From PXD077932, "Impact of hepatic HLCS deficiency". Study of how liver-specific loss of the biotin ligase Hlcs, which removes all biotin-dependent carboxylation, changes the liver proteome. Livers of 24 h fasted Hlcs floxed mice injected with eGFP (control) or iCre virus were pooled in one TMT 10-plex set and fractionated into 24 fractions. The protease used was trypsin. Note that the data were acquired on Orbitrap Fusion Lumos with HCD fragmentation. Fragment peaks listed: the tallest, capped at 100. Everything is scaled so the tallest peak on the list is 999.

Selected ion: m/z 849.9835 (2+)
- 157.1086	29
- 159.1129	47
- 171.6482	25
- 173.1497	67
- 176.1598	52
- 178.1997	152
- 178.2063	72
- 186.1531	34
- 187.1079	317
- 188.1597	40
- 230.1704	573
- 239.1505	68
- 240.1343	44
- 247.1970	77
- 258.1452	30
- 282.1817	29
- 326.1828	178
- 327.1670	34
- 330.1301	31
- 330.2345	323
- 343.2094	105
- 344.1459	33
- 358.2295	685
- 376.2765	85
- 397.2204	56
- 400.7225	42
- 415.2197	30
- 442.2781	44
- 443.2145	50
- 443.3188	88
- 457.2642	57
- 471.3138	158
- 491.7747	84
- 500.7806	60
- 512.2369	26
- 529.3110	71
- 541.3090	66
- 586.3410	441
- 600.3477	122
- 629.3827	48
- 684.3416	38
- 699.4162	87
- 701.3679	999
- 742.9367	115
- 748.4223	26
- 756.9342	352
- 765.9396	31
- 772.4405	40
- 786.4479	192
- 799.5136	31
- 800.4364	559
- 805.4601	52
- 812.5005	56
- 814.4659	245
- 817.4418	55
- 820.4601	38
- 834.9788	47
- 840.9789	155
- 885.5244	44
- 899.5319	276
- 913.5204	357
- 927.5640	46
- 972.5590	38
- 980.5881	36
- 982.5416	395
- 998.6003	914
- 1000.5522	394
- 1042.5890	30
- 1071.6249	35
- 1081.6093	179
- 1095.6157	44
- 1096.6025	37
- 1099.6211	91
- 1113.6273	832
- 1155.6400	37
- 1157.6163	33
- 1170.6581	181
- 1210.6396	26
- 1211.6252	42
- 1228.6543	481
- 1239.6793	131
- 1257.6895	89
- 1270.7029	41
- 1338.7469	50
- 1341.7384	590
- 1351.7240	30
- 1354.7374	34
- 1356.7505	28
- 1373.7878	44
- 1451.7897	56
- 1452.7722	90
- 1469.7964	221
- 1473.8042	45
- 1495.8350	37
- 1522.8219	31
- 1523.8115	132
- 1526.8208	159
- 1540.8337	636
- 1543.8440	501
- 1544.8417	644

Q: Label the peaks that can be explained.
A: 187.1079 = y2 +PA; 343.2094 = y3 +R; 442.2781 = y4 +V; 529.3110 = y5 +S; 600.3477 = y6 +A; 699.4162 = y7 +V; 786.4479 = y8 +S; 899.5319 = y9 +L; 998.6003 = y10 +V; 1113.6273 = y11 +D; 1228.6543 = y12 +D; 1341.7384 = y13 +I; 358.2295 = b1 +[TMT6plex]-Q; 471.3138 = b2 +I; 586.3410 = b3 +D; 701.3679 = b4 +D; 800.4364 = b5 +V; 913.5204 = b6 +L; 1000.5522 = b7 +S; 1099.6211 = b8 +V; 1170.6581 = b9 +A; 1257.6895 = b10 +S; 1356.7505 = b11 +V; 756.9342 = b12²⁺ +R; 805.4601 = b13²⁺ +P; 326.1828 = y3-NH3; 980.5881 = y10-H2O; 1095.6157 = y11-H2O; 1096.6025 = y11-NH3; 1210.6396 = y12-H2O; 1211.6252 = y12-NH3; 684.3416 = b4-NH3; 982.5416 = b7-H2O; 1081.6093 = b8-H2O; 1239.6793 = b10-H2O; 1338.7469 = b11-H2O; 1495.8350 = b12-NH3; 748.4223 = b12-NH3²⁺; 330.2345 = a1; 443.3188 = a2; 772.4405 = a5; 885.5244 = a6; 972.5590 = a7; 1071.6249 = a8; 840.9789 = p-H2O²⁺; 240.1343 = internal SVA-H2O; 258.1452 = internal SVA; 330.1301 = internal DDV; 344.1459 = internal IDD; 415.2197 = internal DVLS; 443.2145 = internal IDDV; 230.1704 = whole tag

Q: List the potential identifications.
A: [TMT6plex]-QIDDVLSVASVRPA
How sure: 0.99

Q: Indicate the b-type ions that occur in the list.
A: b1, b2, b3, b4, b5, b6, b7, b8, b9, b10, b11, b12 and b13.